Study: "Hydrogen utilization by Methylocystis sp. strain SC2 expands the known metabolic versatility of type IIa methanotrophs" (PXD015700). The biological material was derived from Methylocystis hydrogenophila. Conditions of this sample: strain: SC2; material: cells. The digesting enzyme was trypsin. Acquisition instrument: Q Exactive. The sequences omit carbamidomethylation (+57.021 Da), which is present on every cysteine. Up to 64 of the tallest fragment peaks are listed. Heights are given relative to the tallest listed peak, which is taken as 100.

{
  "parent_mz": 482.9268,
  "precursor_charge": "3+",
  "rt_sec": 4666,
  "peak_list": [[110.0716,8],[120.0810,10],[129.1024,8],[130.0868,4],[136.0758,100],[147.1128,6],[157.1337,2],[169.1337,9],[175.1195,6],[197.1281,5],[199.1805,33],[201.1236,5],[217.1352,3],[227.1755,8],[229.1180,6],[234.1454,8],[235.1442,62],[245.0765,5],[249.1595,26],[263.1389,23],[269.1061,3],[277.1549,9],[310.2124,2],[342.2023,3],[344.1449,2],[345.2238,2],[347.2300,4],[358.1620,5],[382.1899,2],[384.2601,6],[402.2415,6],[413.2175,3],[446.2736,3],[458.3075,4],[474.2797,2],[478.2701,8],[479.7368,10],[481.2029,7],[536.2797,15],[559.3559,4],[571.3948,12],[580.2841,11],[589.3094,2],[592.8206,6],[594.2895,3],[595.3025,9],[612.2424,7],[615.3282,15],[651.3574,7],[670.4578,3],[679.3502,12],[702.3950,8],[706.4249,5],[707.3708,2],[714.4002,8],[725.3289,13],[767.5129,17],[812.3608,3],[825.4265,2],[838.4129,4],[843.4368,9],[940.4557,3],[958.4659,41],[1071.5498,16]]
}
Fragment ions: y1+ +K (147.1128), y2+ +S (234.1454), y3+ +L (347.2300), y4+ +M (478.2701), y5+ +H (615.3282), y6+ +V (714.4002), y7+ +E (843.4368), y8+ +D (958.4659), y8++ (479.7368), y9+ +I (1071.5498), y9++ (536.2797), y10++ +I (592.8206), b2+ +VY (263.1389), y1-H2O+ (129.1024), y1-NH3+ (130.0868), y7-H2O+ (825.4265), y7-H2O++ (413.2175), y8-H2O+ (940.4557), a2+ (235.1442), internal-II-CO (199.1805), internal-LS (201.1236), internal-II (227.1755), internal-ID (229.1180), internal-DE (245.0765), internal-YI-CO (249.1595), internal-HM (269.1061), internal-YI (277.1549), internal-IID (342.2023), internal-DEV (344.1449), internal-IDE (358.1620), internal-HML (382.1899), internal-DEVH (481.2029), imm H (110.0716), imm Y (136.0758)
Best candidate: VYIIDEVHMLSK
Conf.: 0.99
Mods: none
Explained intensity: 72%
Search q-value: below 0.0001
Measured neutral mass: 1445.759 Da